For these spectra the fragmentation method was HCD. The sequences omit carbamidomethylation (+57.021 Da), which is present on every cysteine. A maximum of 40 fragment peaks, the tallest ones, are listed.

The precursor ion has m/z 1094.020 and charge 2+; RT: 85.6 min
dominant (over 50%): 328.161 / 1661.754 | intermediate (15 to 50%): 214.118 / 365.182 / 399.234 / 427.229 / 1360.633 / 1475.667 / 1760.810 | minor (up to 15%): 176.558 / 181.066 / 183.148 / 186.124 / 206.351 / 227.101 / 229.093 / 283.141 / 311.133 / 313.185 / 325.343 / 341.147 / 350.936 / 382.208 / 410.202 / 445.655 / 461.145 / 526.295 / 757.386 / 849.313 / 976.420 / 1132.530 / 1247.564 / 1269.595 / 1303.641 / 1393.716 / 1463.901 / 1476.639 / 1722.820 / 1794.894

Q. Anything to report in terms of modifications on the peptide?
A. No, none.

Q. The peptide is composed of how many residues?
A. A total of 18 residues.

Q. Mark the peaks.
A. 328.161 b3; 1661.754 y13; 1760.810 y14; 214.118 b2; 427.229 b4; 1475.667 y12; 1360.633 y11; 399.234 a4; 229.093 int NN; 410.202 b4-NH3; 1132.530 y9; 311.133 b3-NH3; 1794.894 b15; 186.124 a2; 526.295 b5; 976.420 y8; 313.185 int NVV; 1247.564 y10

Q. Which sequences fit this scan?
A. VNNVVWDLDRPLEEDCTL (confidence 99%)